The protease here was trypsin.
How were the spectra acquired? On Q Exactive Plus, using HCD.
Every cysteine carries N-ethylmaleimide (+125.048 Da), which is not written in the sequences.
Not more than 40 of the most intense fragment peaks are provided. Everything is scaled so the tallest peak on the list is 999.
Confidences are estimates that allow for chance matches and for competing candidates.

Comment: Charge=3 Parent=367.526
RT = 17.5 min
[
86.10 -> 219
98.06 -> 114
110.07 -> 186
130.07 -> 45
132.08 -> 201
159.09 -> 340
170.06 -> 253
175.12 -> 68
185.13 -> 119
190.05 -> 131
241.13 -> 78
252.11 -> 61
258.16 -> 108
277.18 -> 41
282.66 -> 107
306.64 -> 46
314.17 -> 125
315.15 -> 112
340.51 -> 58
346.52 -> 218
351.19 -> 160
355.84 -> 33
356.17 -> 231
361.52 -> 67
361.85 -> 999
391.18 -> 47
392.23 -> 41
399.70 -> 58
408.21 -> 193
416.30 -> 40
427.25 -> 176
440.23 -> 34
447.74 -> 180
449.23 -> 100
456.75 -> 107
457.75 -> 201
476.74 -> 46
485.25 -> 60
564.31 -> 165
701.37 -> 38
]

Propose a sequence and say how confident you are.
1. WVNHHLER(+10), 99%

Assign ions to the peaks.
86.10 (Imm-L/I); 110.07 (Imm-H); 159.09 (Imm-W); 185.13 (y1+); 252.11 (int NH); 258.16 (a2+); 282.66 (y4++); 314.17 (y2+); 351.19 (y5++); 361.85 (precursor-NH3+++); 399.70 (y6-NH3++); 408.21 (y6++); 427.25 (y3+); 449.23 (y7-NH3++); 457.75 (y7++); 564.31 (y4+); 701.37 (y5+)

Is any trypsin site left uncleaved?
No missed cleavages.

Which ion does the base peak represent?
The peak at m/z 361.85 belongs to precursor-NH3+++, i.e. the whole peptide after loss of ammonia.

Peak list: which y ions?
y1, y2, y3, y4, y5, y6 and y7.